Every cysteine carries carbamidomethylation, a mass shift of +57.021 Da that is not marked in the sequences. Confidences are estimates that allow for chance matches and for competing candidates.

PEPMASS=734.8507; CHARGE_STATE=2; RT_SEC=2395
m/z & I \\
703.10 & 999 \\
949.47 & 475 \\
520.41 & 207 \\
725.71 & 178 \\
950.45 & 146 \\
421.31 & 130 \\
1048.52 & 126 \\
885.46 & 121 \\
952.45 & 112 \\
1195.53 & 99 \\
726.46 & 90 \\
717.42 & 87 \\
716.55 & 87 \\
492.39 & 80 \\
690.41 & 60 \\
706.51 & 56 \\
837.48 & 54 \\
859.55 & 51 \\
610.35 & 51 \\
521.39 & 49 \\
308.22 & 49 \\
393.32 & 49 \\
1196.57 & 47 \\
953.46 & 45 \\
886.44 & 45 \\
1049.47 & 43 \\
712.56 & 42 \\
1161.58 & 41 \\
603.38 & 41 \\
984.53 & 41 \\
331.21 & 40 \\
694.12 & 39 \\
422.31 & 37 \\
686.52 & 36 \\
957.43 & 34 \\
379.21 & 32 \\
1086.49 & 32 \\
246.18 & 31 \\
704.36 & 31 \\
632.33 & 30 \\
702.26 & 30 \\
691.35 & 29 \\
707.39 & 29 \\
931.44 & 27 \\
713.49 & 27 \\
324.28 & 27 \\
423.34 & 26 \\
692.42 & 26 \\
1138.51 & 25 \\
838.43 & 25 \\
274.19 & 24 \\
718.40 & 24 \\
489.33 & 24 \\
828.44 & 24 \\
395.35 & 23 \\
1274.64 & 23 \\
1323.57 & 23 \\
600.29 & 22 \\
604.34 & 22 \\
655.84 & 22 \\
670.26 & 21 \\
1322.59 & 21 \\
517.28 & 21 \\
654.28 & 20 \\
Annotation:
  603.38 y5
  690.41 y6 +S
  837.48 y7 +F
  952.45 y8 +D
  1138.51 y9 +W
  1195.53 y10 +G
  274.19 b2 +CL
  331.21 b3 +G
  517.28 b4 +W
  632.33 b5 +D
  1322.59 b11
  949.47 b8-H2O
  489.33 a4
  725.71 precursor-H2O++
  691.35 y6 M+1
  950.45 b8-H2O M+1
  953.46 y8 M+1
  1196.57 y10 M+1
Candidates, best first:
- CLGWDFSTQQVK | almost certain
PTMs: only the fixed ones; Theoretical neutral mass: 1467.6816 Da; Precursor mass error: +3.5 ppm; Intensity explained: 32%; Bonds covered: 7 of 11; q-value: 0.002; Termini: one end was not made by the enzyme; Stretches of unproven order: C1-L2, T8-V11

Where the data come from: Recorded for this sample: run type: standard; material: synthetic tryptic peptide pool. Acquired on Orbitrap Fusion ETD with CID. MS2 resolution: low (0.5 m/z tolerance). Source: synthetic peptides.